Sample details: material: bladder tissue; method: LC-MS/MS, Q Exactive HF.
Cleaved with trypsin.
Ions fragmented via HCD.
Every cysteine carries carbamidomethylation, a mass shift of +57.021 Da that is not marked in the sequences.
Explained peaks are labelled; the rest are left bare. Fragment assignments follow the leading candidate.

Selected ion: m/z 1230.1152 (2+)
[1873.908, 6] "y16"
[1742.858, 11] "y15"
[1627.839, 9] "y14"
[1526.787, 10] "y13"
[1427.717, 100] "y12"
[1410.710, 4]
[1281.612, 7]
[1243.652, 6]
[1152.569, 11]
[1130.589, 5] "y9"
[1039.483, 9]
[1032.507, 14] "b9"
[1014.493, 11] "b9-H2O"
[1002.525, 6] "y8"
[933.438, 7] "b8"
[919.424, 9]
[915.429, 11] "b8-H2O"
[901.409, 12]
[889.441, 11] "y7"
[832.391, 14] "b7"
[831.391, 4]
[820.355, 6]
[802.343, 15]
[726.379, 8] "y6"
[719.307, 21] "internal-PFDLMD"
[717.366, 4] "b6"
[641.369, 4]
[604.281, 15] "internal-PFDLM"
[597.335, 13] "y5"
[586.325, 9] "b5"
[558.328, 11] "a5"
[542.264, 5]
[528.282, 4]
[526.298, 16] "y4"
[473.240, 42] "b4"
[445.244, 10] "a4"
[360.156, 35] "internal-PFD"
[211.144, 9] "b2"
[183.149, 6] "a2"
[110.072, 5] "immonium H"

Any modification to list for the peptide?
No, none.

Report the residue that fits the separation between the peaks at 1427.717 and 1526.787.
The match is valine (V): gap 99.070, residue mass 99.068.

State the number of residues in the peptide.
Peptide length = 21 residues.

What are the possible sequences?
IPFDLMDTVPAEQLYEAHLEK
How sure: very high